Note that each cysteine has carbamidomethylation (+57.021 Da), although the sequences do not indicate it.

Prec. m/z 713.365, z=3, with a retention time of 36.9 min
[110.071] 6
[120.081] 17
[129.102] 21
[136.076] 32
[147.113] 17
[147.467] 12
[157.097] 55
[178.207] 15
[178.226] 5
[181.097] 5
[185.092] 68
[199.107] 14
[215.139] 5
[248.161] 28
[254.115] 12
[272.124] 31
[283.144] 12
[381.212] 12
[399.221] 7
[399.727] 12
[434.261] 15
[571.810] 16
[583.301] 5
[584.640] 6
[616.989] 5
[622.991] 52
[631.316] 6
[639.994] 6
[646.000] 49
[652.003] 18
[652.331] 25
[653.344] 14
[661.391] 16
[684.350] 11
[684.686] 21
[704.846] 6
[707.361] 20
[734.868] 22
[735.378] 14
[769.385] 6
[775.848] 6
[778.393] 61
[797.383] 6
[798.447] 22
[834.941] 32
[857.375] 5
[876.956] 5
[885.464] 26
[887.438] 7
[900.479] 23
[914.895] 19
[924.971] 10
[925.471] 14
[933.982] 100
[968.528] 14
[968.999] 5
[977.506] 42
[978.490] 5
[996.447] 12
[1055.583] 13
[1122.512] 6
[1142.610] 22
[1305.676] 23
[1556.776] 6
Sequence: SPSPTLSYYSSGLHNISVTK (almost certain)
Chemical formula: C95H148N24O32
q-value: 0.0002
Neutral mass: 2137.073 Da
Ion assignments: immonium H (110.071), y1-H2O (129.102), immonium Y (136.076), y1 (147.113), a2 (157.097), internal PT-H2O (181.097), b2 (185.092), internal PT (199.107), internal TL (215.139), y2 (248.161), b3-H2O (254.115), b3 (272.124), internal SPTL (399.221), y7^2 (399.727), y4 (434.261), y11^2 (571.810), b6 (583.301), y17^3 (622.991), y18^3 (652.003), b7-H2O (652.331), y12^2 (653.344), y6 (661.391), y19^3 (684.350), y19^3+i (684.686), prec-H2O^3 (707.361), y13^2 (734.868), y13^2+i (735.378), y14-H2O^2 (769.385), y14^2 (778.393), y7 (798.447), y15^2 (834.941), y16-NH3^2 (876.956), y16^2 (885.464), b17-H2O^2 (887.438), y17-H2O^2 (924.971), y17-NH3^2 (925.471), y17^2 (933.982), y18-NH3^2 (968.999), y18^2 (977.506), y10 (1055.583), y11 (1142.610), y12 (1305.676)

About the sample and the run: Synthetic tryptic peptides representing human proteins were made in pools of about 1,000 peptides and measured by LC-MS/MS. Runs differ by peptide pool and by fragmentation method (HCD, CID, ETD, EThCD), to build a spectral library for deep-learning spectrum prediction. Acquired on Orbitrap Fusion ETD with HCD. Material: synthetic peptides.